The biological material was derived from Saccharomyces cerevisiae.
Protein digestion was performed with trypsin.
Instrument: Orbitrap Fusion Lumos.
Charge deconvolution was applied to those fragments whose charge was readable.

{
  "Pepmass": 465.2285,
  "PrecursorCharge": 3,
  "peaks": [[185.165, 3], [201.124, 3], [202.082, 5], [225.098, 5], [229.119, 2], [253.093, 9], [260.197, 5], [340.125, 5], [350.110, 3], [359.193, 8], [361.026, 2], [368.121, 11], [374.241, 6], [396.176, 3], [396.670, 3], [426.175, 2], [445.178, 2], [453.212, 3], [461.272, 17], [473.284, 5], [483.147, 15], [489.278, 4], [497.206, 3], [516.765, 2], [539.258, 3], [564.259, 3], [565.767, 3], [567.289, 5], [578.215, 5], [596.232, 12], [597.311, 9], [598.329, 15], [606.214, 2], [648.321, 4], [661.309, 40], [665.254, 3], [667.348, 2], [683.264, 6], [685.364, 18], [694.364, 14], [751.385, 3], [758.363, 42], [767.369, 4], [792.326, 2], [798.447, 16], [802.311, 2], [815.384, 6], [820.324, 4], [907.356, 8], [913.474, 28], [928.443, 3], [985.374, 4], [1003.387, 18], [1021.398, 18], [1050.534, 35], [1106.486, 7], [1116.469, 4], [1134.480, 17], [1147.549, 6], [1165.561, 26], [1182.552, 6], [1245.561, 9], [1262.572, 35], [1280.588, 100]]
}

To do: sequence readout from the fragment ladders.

The precursor's neutral mass is 1392.664 Da, given m/z 465.2285 and charge 3+.

Reading the y ions from the C-terminus, with water plus a proton (19.018) as the start:
y2 260.197: +241.179 = a gap consistent with K + L/I
y3 374.241: +114.044 = N
y4 461.272: +87.031 = S
y5 598.329: +137.057 = H
y6 685.364: +87.035 = S
y7 798.447: +113.083 = L/I
y8 913.474: +115.027 = D
y9 1050.534: +137.060 = H
y10 1165.561: +115.027 = D
y11 1280.588: +115.027 = a mass that would fit D
Final y -> MH+: 113.08 = L/I

b ions, from the N-terminus, starting at a proton (1.007):
b2 229.119: +228.112 = a gap consistent with D + L/I, or E + V, or M + P
b? 596.232: +367.113 = a gap of unknown composition
b? 1134.480: +538.248 = a gap of unknown composition
From the last b ion to the whole peptide (MH+, less water): 241.18 = a gap consistent with K + L/I

So far the sequence reads L<gap 115.027>DHDLSHSN<gap 241.179>, with masses in place of the unread parts. L = Leu or Ile.

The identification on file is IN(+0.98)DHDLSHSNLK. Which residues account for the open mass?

115.027 = N(+0.98) (calculated 115.027)
241.179 = LK (calculated 241.179)
Calculated mass 1392.663 Da; observed 1392.664 Da.

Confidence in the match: highly likely
Matched peaks: {"201.124": "a2", "202.082": "int(SN)", "225.098": "int(SH)", "229.119": "b2", "253.093": "int(DH)", "260.197": "y2", "368.121": "int(N(+0.98)DH)", "374.241": "y3", "426.175": "int(SHSN)", "453.212": "int(HDLS)", "461.272": "y4", "483.147": "int(N(+0.98)DHD)", "516.765": "y9-H2O++", "596.232": "b5", "598.329": "y5", "667.348": "y6-H2O", "685.364": "y6", "798.447": "y7", "913.474": "y8", "1050.534": "y9", "1106.486": "a10", "1116.469": "b10-H2O", "1134.480": "b10", "1147.549": "y10-H2O", "1165.561": "y10", "1262.572": "y11-H2O", "1280.588": "y11"}